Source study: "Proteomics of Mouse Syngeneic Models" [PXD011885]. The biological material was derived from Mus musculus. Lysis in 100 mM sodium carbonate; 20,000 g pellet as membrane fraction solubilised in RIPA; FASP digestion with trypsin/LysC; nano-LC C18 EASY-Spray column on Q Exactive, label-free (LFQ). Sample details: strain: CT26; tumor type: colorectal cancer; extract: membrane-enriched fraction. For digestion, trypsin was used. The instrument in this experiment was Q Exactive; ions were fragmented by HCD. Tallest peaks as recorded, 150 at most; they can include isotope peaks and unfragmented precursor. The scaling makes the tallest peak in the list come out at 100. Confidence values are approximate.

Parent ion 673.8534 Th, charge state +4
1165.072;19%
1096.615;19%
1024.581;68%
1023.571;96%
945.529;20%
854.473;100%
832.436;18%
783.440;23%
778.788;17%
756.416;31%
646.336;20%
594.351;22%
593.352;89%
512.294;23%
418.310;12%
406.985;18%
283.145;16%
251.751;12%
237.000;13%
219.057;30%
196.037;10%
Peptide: LDRDVLAALEC[Carbamidomethyl]ANIDPGLYPAIHR
Est. probability: 90%
PTMs: carbamidomethylation on C11
Molecular formula: C118H190N34O36S
Mass error: +1.6 ppm
Intensity explained: 70%
Bond coverage: 6 of 23
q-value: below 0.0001
Species: Mus musculus
Precursor neutral mass: 2691.384 Da
Fragment annotation:
ion	m/z
y9++	512.294
y5	593.352
y5 isotope	594.351
y6	756.416
b7	783.440
b8	854.473
y9	1023.571
y9 isotope	1024.581
b10	1096.615